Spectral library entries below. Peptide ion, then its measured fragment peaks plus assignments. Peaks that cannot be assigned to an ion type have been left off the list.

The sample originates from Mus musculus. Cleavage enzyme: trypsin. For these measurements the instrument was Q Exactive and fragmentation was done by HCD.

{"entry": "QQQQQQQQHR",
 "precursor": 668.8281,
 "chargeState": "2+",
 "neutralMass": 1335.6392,
 "ms2": [[175.1189,100,"y1"],[229.1284,9,"a2"],[239.1141,58,"b2-H2O"],[240.0971,92,"b2-NH3"],[257.1234,57,"b2"],[295.1501,8,"y2-NH3"],[312.1776,80,"y2"],[367.1720,23,"b3-H2O"],[368.1559,71,"b3-NH3"],[385.1832,35,"b3"],[423.2126,14,"y3-NH3"],[440.2375,47,"y3"],[495.2333,15,"b4-H2O"],[496.2163,24,"b4-NH3"],[550.2888,7,"y4-H2O"],[551.2693,10,"y4-NH3"],[568.2974,47,"y4"],[623.2888,9,"b5-H2O"],[624.2724,15,"b5-NH3"],[659.8237,15,"precursor-H2O^2"],[679.3305,18,"y5-NH3"],[696.3538,53,"y5"],[807.3901,21,"y6-NH3"],[824.4123,47,"y6"],[935.4484,13,"y7-NH3"],[952.4670,44,"y7"],[1063.4968,12,"y8-NH3"],[1080.5316,47,"y8"]]}
Estimated confidence: 99%